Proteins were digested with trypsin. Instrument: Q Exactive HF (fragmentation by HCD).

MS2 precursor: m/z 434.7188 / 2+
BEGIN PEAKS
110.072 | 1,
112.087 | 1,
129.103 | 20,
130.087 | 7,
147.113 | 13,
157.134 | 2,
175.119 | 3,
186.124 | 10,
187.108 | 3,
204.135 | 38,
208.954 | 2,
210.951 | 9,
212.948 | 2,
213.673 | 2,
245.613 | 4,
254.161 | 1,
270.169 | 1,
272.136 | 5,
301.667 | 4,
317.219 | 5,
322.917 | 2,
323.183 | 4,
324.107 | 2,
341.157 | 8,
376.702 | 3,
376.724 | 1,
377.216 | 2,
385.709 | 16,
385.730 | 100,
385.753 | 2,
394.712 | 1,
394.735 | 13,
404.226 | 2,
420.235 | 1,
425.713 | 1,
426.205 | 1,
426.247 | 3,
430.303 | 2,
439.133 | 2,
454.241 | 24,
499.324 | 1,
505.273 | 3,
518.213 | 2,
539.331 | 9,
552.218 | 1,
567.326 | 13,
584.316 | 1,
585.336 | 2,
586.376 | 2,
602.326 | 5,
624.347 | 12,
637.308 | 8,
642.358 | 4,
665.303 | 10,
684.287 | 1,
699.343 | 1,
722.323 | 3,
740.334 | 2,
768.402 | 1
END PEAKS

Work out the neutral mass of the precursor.
867.423 Da, which is the difference m/z − 1.00728 multiplied by 2.

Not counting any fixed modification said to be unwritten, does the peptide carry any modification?
Yes. Mods: phosphorylation on S3.

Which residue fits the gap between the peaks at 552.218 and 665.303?
Peak-to-peak difference 113.085; matches leucine or isoleucine (L/I), residue mass 113.084.

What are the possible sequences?
RDS(ph)IIGK [0.99]

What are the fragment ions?
m/z 112.087: imm R-NH3
m/z 129.103: y1-H2O
m/z 130.087: y1-NH3
m/z 147.113: y1
m/z 186.124: y2-H2O
m/z 187.108: y2-NH3
m/z 204.135: y2
m/z 272.136: b2
m/z 317.219: y3
m/z 341.157: b3-H3PO4
m/z 385.730: prec-H3PO4++
m/z 425.713: prec-H2O++
m/z 426.205: prec-NH3++
m/z 430.303: y4
m/z 439.133: b3
m/z 454.241: b4-H3PO4
m/z 499.324: y5-H3PO4
m/z 552.218: b4
m/z 567.326: b5-H3PO4
m/z 624.347: b6-H3PO4
m/z 637.308: a5
m/z 665.303: b5
m/z 722.323: b6